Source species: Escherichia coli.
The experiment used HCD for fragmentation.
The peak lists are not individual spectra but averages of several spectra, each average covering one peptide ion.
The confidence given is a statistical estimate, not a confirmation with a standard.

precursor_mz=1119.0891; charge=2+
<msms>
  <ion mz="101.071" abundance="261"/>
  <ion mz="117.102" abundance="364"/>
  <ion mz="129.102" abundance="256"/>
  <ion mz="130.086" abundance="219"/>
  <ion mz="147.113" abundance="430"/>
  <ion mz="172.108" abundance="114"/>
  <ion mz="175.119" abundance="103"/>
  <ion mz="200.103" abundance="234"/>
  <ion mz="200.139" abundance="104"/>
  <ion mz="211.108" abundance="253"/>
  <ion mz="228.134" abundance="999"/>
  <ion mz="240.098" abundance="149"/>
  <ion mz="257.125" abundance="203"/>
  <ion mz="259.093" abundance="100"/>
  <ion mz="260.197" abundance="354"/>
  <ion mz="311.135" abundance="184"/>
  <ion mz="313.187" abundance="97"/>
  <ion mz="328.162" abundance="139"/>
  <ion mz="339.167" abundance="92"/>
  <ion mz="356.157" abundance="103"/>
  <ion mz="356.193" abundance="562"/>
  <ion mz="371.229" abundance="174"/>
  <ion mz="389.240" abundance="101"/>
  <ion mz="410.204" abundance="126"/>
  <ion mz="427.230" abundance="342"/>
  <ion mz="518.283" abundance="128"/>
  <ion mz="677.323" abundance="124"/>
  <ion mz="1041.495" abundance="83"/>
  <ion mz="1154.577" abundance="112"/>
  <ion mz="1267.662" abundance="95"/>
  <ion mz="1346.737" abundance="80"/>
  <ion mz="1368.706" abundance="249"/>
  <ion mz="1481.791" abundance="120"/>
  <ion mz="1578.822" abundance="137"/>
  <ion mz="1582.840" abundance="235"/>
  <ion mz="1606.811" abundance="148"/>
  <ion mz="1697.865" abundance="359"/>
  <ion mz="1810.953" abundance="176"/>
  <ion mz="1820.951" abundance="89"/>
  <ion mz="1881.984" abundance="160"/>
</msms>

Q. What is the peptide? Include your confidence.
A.
1. VQQAIDTITLLQMEIEELK, carrying a sodium ion in place of a proton (+21.982 Da) at an undetermined site | 99%

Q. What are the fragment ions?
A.
101.071,imm. Q
129.102,y1-H2O
130.086,y1-NH3
147.113,y1
172.108,QA-CO internal
200.103,QA internal
200.139,a2
211.108,b2-NH3
228.134,b2
257.125,QQ internal
259.093,EE internal
260.197,y2
313.187,QAI internal
328.162,QQA internal
339.167,b3-NH3
356.193,b3
371.229,y3-H2O
389.240,y3
410.204,b4-NH3
427.230,b4
518.283,y4
1041.495,y8
1154.577,y9
1267.662,y10
1368.706,y11
1481.791,y12
1578.822,a14
1582.840,y13
1606.811,b14
1697.865,y14
1810.953,y15
1881.984,y16

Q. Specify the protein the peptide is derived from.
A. Cell division protein ZapB (zapB, P0AF36), residues 15 to 33.

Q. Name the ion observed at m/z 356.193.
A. The ion b3 gives the peak at m/z 356.193; it corresponds to the first 3 residues (VQQ), charge 1+.

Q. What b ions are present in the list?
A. b2, b3, b4 and b14.